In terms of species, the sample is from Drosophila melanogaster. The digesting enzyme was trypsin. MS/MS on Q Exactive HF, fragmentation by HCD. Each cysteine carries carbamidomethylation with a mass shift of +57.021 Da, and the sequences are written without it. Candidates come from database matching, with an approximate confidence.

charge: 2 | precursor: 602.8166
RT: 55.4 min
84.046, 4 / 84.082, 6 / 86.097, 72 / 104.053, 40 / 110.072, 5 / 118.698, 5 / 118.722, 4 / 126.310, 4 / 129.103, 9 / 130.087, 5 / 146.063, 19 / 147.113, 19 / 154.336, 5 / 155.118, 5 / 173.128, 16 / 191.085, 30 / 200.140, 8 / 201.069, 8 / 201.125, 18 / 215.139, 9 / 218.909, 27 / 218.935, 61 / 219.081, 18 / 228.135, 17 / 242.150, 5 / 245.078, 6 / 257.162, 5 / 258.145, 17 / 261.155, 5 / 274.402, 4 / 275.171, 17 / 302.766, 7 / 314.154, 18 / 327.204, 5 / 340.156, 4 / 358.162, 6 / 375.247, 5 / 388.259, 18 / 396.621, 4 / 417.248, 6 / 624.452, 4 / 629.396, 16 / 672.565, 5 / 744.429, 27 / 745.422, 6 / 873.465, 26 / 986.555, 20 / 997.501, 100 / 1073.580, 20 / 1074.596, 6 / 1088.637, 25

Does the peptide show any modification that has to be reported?
No, none to report.

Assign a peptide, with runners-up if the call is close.
1. MSLEDLQLQK [almost certain]

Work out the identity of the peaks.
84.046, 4 [imm. E-H2O] / 84.082, 6 [imm. K-NH3] / 86.097, 72 [imm. L/I] / 104.053, 40 [imm. M] / 110.072, 5 [unassigned] / 118.698, 5 [unassigned] / 118.722, 4 [unassigned] / 126.310, 4 [unassigned] / 129.103, 9 [y1-H2O+] / 130.087, 5 [y1-NH3+] / 146.063, 19 [unassigned] / 147.113, 19 [y1+] / 154.336, 5 [unassigned] / 155.118, 5 [unassigned] / 173.128, 16 [internal SL-CO] / 191.085, 30 [a2+] / 200.140, 8 [unassigned] / 201.069, 8 [b2-H2O+] / 201.125, 18 [internal SL] / 215.139, 9 [unassigned] / 218.909, 27 [unassigned] / 218.935, 61 [unassigned] / 219.081, 18 [b2+] / 228.135, 17 [unassigned] / 242.150, 5 [internal LQ] / 245.078, 6 [internal ED] / 257.162, 5 [y2-H2O+] / 258.145, 17 [y2-NH3+] / 261.155, 5 [unassigned] / 274.402, 4 [unassigned] / 275.171, 17 [y2+] / 302.766, 7 [unassigned] / 314.154, 18 [b3-H2O+] / 327.204, 5 [unassigned] / 340.156, 4 [unassigned] / 358.162, 6 [internal LED] / 375.247, 5 [unassigned] / 388.259, 18 [y3+] / 396.621, 4 [unassigned] / 417.248, 6 [unassigned] / 624.452, 4 [unassigned] / 629.396, 16 [y5+] / 672.565, 5 [unassigned] / 744.429, 27 [y6+] / 745.422, 6 [unassigned] / 873.465, 26 [y7+] / 986.555, 20 [y8+] / 997.501, 100 [unassigned] / 1073.580, 20 [y9+] / 1074.596, 6 [unassigned] / 1088.637, 25 [unassigned]